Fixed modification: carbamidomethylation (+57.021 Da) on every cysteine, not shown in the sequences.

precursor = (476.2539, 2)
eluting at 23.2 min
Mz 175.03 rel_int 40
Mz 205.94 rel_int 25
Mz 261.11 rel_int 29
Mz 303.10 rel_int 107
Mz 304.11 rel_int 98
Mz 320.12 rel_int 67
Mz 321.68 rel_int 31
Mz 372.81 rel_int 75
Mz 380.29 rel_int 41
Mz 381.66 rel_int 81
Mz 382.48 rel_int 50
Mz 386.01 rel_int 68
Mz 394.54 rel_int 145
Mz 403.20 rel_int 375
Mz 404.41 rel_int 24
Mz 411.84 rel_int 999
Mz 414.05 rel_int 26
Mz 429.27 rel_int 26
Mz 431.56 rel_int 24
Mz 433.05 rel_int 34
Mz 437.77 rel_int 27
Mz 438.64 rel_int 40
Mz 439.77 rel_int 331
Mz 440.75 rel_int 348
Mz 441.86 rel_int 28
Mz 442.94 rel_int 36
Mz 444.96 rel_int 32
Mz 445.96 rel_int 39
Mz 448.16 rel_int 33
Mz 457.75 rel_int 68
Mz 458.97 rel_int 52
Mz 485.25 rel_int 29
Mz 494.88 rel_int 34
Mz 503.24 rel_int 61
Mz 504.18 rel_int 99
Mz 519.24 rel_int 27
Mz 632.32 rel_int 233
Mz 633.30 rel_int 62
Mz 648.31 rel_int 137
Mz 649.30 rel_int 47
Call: YRKAERE
How sure: 99%
Not ruled out: none in contention
Modified residues: none
Molecular formula: C40H66N14O13
Monoisotopic mass: 950.4934 Da
Precursor mass error: -0.1 ppm
Cleavages seen: 6 of 6
From protein: Large ribosomal subunit protein uL30C (rpl701, O60143)
Species: Schizosaccharomyces pombe
Neutral mass: 950.493 Da
Order taken from the database: none
Labelled peaks: b2-17 at 303.10, y2 at 304.11, b2 at 320.12, y6^2 at 394.54, b6^2 at 403.20, b3 at 448.16, y4 at 504.18, b4 at 519.24, y5 at 632.32, y5 M+1 at 633.30, b5 at 648.31, b5 M+1 at 649.30

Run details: The biological material was derived from Schizosaccharomyces pombe OY26. Conditions of this sample: strain: oy26; material: whole cell lysate; extract: in-gel digest with GluC. Protein digestion was performed with Glu-C. Spectra were recorded on LTQ Orbitrap Elite using CID fragmentation. Expect fragment mass errors of up to 0.5 m/z.